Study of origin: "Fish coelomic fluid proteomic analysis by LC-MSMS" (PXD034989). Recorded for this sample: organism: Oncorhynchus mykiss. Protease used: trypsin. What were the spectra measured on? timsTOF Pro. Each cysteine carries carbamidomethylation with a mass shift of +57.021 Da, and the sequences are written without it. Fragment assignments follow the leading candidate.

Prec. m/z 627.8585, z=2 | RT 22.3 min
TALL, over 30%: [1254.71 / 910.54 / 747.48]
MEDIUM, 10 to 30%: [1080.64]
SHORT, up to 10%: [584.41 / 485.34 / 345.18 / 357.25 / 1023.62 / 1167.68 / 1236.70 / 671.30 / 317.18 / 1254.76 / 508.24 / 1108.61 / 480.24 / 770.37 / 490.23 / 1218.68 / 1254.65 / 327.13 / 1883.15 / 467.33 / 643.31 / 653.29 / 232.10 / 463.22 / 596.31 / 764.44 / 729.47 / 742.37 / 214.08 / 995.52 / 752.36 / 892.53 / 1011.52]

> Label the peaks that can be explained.
357.25 is y3; 485.34 is y4; 584.41 is y5; 747.48 is y6; 910.54 is y7; 1023.62 is y8; 1080.64 is y9; 1167.68 is y10; 232.10 is b3; 345.18 is b4; 508.24 is b5; 671.30 is b6; 770.37 is b7; 995.52 is b9; 1108.61 is b10; 467.33 is y4-H2O; 214.08 is b3-H2O; 490.23 is b5-H2O; 653.29 is b6-H2O; 752.36 is b7-H2O; 317.18 is a4; 480.24 is a5; 643.31 is a6; 742.37 is a7; 1254.71 is prec; 327.13 is internal YY

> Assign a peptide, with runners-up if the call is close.
SSGLYYVKPLK
Match confidence: secure
Other contenders: none

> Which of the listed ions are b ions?
b3, b4, b5, b6, b7, b9 and b10.

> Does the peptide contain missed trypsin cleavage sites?
No.

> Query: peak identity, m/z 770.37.
The signal at m/z 770.37 corresponds to b7, namely the first 7 residues (SSGLYYV), charge 1+.

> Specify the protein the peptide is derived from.
Fibrinogen gamma chain (LOC110534419, A0A060XUK2, Oncorhynchus mykiss), residues 182 to 192.